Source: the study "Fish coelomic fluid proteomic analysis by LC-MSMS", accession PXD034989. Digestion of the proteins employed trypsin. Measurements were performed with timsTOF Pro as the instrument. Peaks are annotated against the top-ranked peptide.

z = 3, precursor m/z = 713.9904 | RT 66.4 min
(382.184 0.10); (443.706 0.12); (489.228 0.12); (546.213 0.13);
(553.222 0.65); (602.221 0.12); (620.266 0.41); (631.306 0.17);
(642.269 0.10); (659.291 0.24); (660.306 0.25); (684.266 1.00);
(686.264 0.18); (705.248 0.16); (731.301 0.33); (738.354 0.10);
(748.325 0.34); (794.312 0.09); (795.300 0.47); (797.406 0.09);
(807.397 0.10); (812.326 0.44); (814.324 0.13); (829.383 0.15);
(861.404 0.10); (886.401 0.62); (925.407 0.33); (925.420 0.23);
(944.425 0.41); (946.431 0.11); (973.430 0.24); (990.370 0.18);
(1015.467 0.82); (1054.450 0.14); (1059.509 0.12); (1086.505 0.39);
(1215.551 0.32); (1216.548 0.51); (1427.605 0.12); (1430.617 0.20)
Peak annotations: 553.222 [y5+]; 684.266 [y6+ +M]; 812.326 [y7+ +Q]; 925.407 [y8+ +L]; 1054.450 [y9+ +E]; 546.213 [b4+]; 659.291 [b5+ +I]; 944.425 [b8+ +GID]; 1015.467 [b9+ +A]; 1086.505 [b10+ +A]; 1215.551 [b11+ +E]; 489.228 [y5-CH4SO+]; 620.266 [y6-CH4SO+]; 748.325 [y7-CH4SO+]; 794.312 [y7-H2O+]; 795.300 [y7-NH3+]; 642.269 [b5-NH3+]
Sequence: NYMHIGIDAAELQMGDSM(+15.99)K
ID confidence: confident, 98%
Formula: C89H142N24O31S3; Monoisotopic mass: 2138.9435 Da; Error: +2.7 ppm; Bond coverage: 9 of 18; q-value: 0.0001; From protein: Complement C3-like (LOC113097363, A0A6P6PBH0); Location: 452-470; Residues whose order the peaks leave open: N1-H4, G6-D8, G15-K19